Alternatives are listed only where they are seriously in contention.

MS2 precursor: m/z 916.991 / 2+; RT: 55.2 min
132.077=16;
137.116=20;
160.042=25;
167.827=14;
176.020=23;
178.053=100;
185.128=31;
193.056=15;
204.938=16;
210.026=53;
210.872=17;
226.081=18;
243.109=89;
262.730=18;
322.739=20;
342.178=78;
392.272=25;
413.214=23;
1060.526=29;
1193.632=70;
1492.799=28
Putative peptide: NQVALNPQNTVFDAK[Label:13C(6)15N(2)]R[Label:13C(6)15N(4)]
ID confidence: good
Modifications: a heavy SILAC label on K15 and a heavy SILAC label on R16 | Theoretical neutral mass: 1831.9660 Da | Bond coverage: 6 of 15 | From protein: Heat shock 70 kDa protein 1A (HSPA1A, P0DMV8) | Organism: Homo sapiens | Order taken from the database: N1-Q2, L5-N6, P7-D13, A14-K15
Fragment ions:
132.077=16 <none>;
137.116=20 <none>;
160.042=25 <none>;
167.827=14 <none>;
176.020=23 <none>;
178.053=100 <none>;
185.128=31 <y1>;
193.056=15 <none>;
204.938=16 <none>;
210.026=53 <none>;
210.872=17 <none>;
226.081=18 <b2-17>;
243.109=89 <b2>;
262.730=18 <none>;
322.739=20 <none>;
342.178=78 <b3>;
392.272=25 <y3>;
413.214=23 <b4>;
1060.526=29 <none>;
1193.632=70 <y10>;
1492.799=28 <none>

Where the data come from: The specimen is from Homo sapiens. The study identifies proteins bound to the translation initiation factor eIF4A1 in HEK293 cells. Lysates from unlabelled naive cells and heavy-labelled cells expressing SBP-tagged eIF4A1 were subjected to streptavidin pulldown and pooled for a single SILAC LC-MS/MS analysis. Conditions of this sample: strain: HEK293; material: cells; extract: streptavidin pulldown; silac mix: light naive cells vs heavy SBP-tagged eIF4A1-expressing cells. Proteolysis: trypsin. These spectra were measured on Q Exactive.